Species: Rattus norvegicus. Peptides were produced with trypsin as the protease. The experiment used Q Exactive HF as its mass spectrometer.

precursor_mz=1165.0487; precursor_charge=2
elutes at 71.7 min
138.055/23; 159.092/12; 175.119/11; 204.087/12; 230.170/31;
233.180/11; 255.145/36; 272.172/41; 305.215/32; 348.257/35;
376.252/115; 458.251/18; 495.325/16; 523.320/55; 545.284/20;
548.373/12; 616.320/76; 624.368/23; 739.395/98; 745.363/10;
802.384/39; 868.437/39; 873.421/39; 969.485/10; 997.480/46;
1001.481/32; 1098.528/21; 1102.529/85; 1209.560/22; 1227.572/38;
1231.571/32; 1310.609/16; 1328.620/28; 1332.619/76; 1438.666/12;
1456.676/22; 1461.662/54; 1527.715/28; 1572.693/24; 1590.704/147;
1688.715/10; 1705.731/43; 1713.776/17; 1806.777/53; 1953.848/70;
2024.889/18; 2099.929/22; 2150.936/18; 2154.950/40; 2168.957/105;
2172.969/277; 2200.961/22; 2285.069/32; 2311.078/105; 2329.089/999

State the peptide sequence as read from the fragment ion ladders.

Neutral mass 2328.083 Da (precursor m/z 1165.0487, 2+).

Beginning at water plus a proton (19.018), read the y ions from the C-terminus:
y1 175.119: +156.101 = R
y2 272.172: +97.053 = P
y3 458.251: +186.079 = W
y4 545.284: +87.033 = S
y5 616.320: +71.036 = A
y6 745.363: +129.043 = E
y7 802.384: +57.021 = G
y8 873.421: +71.037 = A
y9 1001.481: +128.060 = Q
y10 1102.529: +101.048 = T
y11 1231.571: +129.042 = E
y12 1332.619: +101.048 = T
y13 1461.662: +129.043 = E
y14 1590.704: +129.042 = E
y15 1705.731: +115.027 = D
y16 1806.777: +101.046 = T
y17 1953.848: +147.071 = F
From the last y ion to the whole peptide (MH+): 375.24 = A with the terminal +304.21

b series (read from the N-terminus; start 1.007, a proton):
b1 376.252: +375.245 = A with the terminal +304.21
b2 523.320: +147.068 = F
b3 624.368: +101.048 = T
b4 739.395: +115.027 = D
b5 868.437: +129.042 = E
b6 997.480: +129.043 = E
b7 1098.528: +101.048 = T
b8 1227.572: +129.044 = E
b9 1328.620: +101.048 = T
b10 1456.676: +128.056 = Q
b11 1527.715: +71.039 = A
b 1713.776: +186.061 = maybe W, or A + D, or E + G; order not shown

Peptide matched to the spectrum: [TMTpro]-AFTDEETETQAGEASWPR, computed mass 2328.083 Da.

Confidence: 0.99
What each peak is: 2329.09 = precursor; 1590.70 = y14; 376.25 = b1; 739.40 = b4; 1102.53 = y10; 1332.62 = y12; 616.32 = y5; 1953.85 = y17; 523.32 = b2; 1461.66 = y13; 1806.78 = y16; 997.48 = b6; 1705.73 = y15; 272.17 = y2; 873.42 = y8; 802.38 = y7; 868.44 = b5; 1227.57 = b8; 255.15 = y2-NH3; 348.26 = a1; 305.22 = whole tag; 1231.57 = y11; 1001.48 = y9; 1328.62 = b9; 1527.72 = b11; 1572.69 = y14-H2O; 624.37 = b3; 1456.68 = b10; 1209.56 = b8-H2O; 1098.53 = b7; 545.28 = y4; 458.25 = y3; 1713.78 = b13; 1310.61 = b9-H2O; 495.33 = a2; 1438.67 = b10-H2O; 159.09 = W immonium; 175.12 = y1; 1688.72 = y15-NH3; 969.49 = a6; 745.36 = y6